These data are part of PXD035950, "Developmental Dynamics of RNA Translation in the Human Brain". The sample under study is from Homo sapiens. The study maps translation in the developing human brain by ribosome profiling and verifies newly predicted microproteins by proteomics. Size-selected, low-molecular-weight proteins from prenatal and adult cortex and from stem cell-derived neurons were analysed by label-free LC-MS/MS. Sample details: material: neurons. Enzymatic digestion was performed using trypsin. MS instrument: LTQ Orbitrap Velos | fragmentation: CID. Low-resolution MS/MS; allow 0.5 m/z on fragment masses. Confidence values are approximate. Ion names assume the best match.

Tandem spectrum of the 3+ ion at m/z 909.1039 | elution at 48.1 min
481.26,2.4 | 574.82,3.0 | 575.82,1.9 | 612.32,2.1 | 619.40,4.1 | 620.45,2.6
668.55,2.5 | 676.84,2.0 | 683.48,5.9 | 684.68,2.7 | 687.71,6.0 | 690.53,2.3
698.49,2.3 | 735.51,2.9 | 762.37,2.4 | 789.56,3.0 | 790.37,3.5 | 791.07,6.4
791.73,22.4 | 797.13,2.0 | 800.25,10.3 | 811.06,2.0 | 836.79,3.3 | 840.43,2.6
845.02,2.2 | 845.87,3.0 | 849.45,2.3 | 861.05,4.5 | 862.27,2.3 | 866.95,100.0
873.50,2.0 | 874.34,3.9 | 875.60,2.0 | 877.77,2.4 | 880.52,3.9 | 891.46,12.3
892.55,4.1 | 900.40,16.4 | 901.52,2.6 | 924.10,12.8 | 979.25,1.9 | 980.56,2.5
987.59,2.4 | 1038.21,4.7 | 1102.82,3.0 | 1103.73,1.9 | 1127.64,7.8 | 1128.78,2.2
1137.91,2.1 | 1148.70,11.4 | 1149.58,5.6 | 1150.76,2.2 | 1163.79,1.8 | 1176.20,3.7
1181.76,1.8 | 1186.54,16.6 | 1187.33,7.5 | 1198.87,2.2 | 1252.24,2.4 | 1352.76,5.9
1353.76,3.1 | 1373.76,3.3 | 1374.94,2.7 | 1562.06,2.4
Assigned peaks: nothing assigned
Candidates, best first: unassigned